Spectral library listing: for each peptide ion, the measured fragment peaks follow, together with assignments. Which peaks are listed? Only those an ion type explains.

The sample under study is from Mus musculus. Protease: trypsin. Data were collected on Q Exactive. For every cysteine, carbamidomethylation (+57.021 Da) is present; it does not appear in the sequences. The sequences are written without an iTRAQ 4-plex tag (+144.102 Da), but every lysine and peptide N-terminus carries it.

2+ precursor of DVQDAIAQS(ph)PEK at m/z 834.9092
145.11|264 (tag ion);260.14|793 (b1);274.19|35 (y1-NH3);291.21|702 (y1);315.13|29 (internal-QDA)
331.21|164 (a2);359.20|277 (b2);402.25|103 (y2-H2O);420.26|78 (y2);459.27|84 (a3)
487.26|283 (b3);517.31|999 (y3);585.27|43 (b4-NH3);586.33|317 (y4-H3PO4);602.29|910 (b4)
673.33|758 (b5);714.39|118 (y5-H3PO4);758.41|43 (a6);768.40|96 (b6-H2O);785.43|201 (y6-H3PO4)
786.41|352 (b6);857.45|78 (b7);898.51|120 (y7-H3PO4);969.55|102 (y8-H3PO4);1084.57|43 (y9-H3PO4)
Posterior probability: 99%

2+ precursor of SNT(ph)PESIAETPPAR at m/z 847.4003
112.09|30 (immonium R-NH3);145.11|96 (tag ion);158.09|17 (y1-NH3);175.12|198 (y1);204.15|70 (a1)
227.10|58 (internal-PE);229.13|15 (y2-NH3);232.14|127 (b1);266.15|22 (internal-PPA);314.13|22 (internal-PES)
318.19|24 (a2);326.18|47 (y3-NH3);328.17|22 (b2-H2O);343.21|21 (y3);346.18|183 (b2)
423.23|193 (y4-NH3);429.22|999 (b3-H3PO4);440.26|338 (y4);541.31|179 (y5);741.39|132 (y7)
798.41|64 (parent-H3PO4^2+);798.92|84 (parent-H3PO4^2+ 13C);854.47|31 (y8);941.50|143 (y9);1052.53|50 (y10-H2O)
1070.55|31 (y10);1149.59|30 (y11-H2O);1167.60|483 (y11);1250.63|107 (y12-H3PO4);1364.67|70 (y13-H3PO4)
Posterior probability: 99%

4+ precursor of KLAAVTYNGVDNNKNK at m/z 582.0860
136.08|722 (immonium Y);145.11|366 (tag ion);209.16|66 (b1^2+);265.70|180 (b2^2+);291.22|332 (y1)
301.22|926 (b3^2+);336.74|999 (b4^2+);386.27|162 (b5^2+);396.25|49 (y4^2+);405.26|179 (y2)
427.79|362 (b6-H2O^2+);444.76|60 (y5-NH3^2+);453.27|539 (y5^2+);510.79|70 (y6^2+);560.32|60 (y7^2+)
580.32|184 (y8-NH3^2+);588.83|827 (y8^2+);601.43|237 (b3);672.46|492 (b4);791.50|57 (y4)
Posterior probability: 90%

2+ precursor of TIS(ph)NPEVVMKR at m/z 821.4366
145.11|394 (tag ion);175.12|548 (y1);218.16|378 (a1);246.16|713 (b1);359.24|77 (b2)
428.26|316 (b3-H3PO4);447.32|70 (y2);501.80|59 (y7^2+);542.31|576 (b4-H3PO4);578.36|252 (y3)
639.36|56 (b5-H3PO4);677.42|73 (y4);759.46|51 (y5-NH3);768.40|171 (b6-H3PO4);772.45|772 (parent-H3PO4^2+)
776.49|306 (y5);828.47|59 (internal-PEVVMK);867.46|65 (b7-H3PO4);984.58|69 (y7-H2O);985.56|75 (y7-NH3)
1002.59|999 (y7);1099.60|53 (y8-NH3);1116.62|124 (y8);1185.66|276 (y9-H3PO4);1298.73|202 (y10-H3PO4)
1299.74|237 (y10-H3PO4 13C)
Posterior probability: 99%

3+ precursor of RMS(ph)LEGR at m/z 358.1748
102.06|259 (immonium E);104.05|199 (immonium M);112.09|230 (immonium R-NH3);151.11|547 (b1^2+);158.09|370 (y1-NH3)
172.09|117 (y3-H2O^2+);175.12|484 (y1);215.11|129 (y2-NH3);232.14|879 (y2);251.14|767 (b3-H3PO4^2+)
301.21|61 (b1);325.52|999 (parent-H3PO4^3+);343.17|284 (y3-H2O);361.18|755 (y3);474.27|127 (y4)
501.27|70 (b3-H3PO4);543.29|225 (y5-H3PO4)
Posterior probability: 99%

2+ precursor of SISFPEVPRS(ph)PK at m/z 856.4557
145.11|335 (tag ion);204.15|225 (a1);227.10|80 (internal-PE);232.14|860 (b1);291.21|173 (y1)
317.23|201 (a2);326.17|58 (internal-PEV);327.21|77 (b2-H2O);345.22|371 (b2);388.27|582 (y2)
404.26|139 (a3);414.25|999 (b3-H2O);432.26|606 (b3);457.29|79 (y3-H3PO4);518.31|73 (y8-H3PO4^2+)
551.33|346 (a4);561.32|556 (b4-H2O);579.33|240 (b4);710.44|201 (y5-H3PO4);805.42|126 (b6)
807.47|145 (parent-H3PO4^2+);807.97|221 (parent-H3PO4^2+ 13C);808.42|56 (y5);809.51|130 (y6-H3PO4);938.56|94 (y7-H3PO4)
1035.61|740 (y8-H3PO4);1182.68|110 (y9-H3PO4);1226.67|164 (b10-H3PO4);1269.71|182 (y10-H3PO4)
Posterior probability: 99%